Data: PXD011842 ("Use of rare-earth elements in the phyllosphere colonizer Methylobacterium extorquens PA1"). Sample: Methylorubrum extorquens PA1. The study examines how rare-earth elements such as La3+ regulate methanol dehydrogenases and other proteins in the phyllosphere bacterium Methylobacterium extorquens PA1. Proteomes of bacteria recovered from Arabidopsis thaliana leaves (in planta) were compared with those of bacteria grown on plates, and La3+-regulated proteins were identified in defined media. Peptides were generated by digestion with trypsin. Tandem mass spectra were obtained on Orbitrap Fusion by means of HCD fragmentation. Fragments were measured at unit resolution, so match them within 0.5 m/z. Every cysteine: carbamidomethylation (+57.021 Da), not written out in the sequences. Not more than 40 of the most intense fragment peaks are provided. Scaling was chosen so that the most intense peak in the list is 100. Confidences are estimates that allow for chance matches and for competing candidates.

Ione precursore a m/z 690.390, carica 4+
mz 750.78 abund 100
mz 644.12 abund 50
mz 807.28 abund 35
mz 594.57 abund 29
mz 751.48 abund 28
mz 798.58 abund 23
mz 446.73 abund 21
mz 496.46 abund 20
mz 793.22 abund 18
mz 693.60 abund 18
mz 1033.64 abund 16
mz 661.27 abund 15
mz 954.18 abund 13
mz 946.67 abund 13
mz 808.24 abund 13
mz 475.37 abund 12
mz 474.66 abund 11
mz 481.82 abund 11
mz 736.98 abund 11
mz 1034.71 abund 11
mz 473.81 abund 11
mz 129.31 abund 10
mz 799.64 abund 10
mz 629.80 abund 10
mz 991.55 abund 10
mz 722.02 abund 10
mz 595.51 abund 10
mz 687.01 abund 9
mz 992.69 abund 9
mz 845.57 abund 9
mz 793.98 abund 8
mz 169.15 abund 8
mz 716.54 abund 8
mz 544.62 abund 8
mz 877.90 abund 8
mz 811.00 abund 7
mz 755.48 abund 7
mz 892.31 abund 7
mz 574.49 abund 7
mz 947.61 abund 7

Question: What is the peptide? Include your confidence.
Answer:
1. LREAGLDHVPVVVGGIISTEDELVLK [99%]

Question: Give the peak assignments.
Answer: 129.31 (y1-H2O); 446.73 (b8++); 473.81 (y8++); 481.82 (b14+++); 496.46 (b9++); 594.57 (b11++); 644.12 (b12++); 693.60 (b13++); 716.54 (y6); 722.02 (b14++); 736.98 (y14++); 750.78 (b15++); 755.48 (b7); 807.28 (b16++); 845.57 (y7); 892.31 (b8); 946.67 (y8); 947.61 (y8 isotope); 991.55 (b9); 1033.64 (y9); 1034.71 (y9 isotope)

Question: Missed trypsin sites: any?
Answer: Yes: after R2 (1 in all).